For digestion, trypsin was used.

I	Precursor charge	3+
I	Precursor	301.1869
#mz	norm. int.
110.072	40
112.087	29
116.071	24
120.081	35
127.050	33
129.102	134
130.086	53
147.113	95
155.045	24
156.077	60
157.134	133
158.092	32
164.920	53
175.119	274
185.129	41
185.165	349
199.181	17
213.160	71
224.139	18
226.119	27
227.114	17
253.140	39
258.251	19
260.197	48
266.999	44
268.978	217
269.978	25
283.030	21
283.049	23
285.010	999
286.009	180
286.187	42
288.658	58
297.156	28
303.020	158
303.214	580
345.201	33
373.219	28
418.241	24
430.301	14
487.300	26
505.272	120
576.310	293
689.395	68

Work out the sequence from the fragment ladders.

For precursor m/z 301.1869 and charge 3+: neutral mass 900.539 Da.

From the C-terminus, the y series, with water plus one proton (19.018) as its origin:
y1 175.119: +156.101 = R
y2 303.214: +128.095 = K
y3 418.241: +115.027 = D
y4 505.272: +87.031 = S
y5 576.310: +71.038 = A
y6 689.395: +113.085 = L/I
Subtracting the last y ion from MH+: 212.15 = maybe L/I + V; order not shown

These steps get as far as [gap 212.15]LASDKR, leaving the gaps open. Read L as L or I.

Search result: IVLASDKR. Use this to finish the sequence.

The gap of 212.15 is IV, calculated 212.152.
Its calculated mass is 900.539 Da, and the precursor gives 900.539.

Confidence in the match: high
Fragment ions:
ion	m/z
y2	303.214
a2	185.165
y5	576.310
y1	175.119
int(LA-CO)	157.134
y4	505.272
b2	213.160
y6	689.395
y5++	288.658
y2-NH3	286.187
int(LA)	185.129
y4++	253.140
y6++	345.201
y1-NH3	158.092
R-NH3 immonium	112.087
y3	418.241